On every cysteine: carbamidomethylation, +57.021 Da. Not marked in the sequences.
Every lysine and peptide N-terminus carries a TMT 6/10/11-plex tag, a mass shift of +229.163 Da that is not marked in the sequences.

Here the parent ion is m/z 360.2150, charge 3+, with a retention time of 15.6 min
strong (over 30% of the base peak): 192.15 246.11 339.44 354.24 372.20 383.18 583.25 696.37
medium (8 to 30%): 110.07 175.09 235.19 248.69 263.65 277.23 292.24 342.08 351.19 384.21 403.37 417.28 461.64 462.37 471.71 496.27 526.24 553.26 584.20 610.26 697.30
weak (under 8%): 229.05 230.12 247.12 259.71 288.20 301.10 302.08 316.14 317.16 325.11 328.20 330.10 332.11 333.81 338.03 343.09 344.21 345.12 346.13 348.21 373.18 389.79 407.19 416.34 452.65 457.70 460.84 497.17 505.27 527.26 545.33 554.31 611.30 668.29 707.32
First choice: AAPGGLHAR [99%]
Calculated mass: 1077.6246 Da | Mass error: -1.3 ppm | Intensity explained: 68% | Bond coverage: 8 of 8 | From protein: Uncharacterized protein C6orf132 homolog (Q91Z58) | Residues: 1120-1128 | Order not shown by the fragments: none
Marked peaks:
ion	m/z
y1	175.09
y2	246.11
y3	383.18
y3^2+	192.15
y4	496.27
y4^2+	248.69
y5	553.26
y5^2+	277.23
y6	610.26
y7	707.32
y8^2+	389.79
b1	301.10
b2	372.20
b4	526.24
b4^2+	263.65
b5	583.25
b5^2+	292.24
b6	696.37
b7^2+	417.28
y2-NH3	229.05
a2	344.21
H immonium	110.07
b2 M+1	373.18
y3 M+1	384.21
y4 M+1	497.17
b4 M+1	527.26
y5 M+1	554.31
b5 M+1	584.20
y6 M+1	611.30
b6 M+1	697.30

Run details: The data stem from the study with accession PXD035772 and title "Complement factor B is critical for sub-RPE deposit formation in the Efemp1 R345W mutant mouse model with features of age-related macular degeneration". The sample material stems from Mus musculus. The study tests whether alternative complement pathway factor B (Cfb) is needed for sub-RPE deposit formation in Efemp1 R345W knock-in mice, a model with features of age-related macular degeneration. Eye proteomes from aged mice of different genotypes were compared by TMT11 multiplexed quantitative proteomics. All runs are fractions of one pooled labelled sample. The protease used was trypsin. Fragmentation was carried out by CID, with Orbitrap Fusion Lumos as the instrument. Low-resolution MS/MS; allow 0.5 m/z on fragment masses.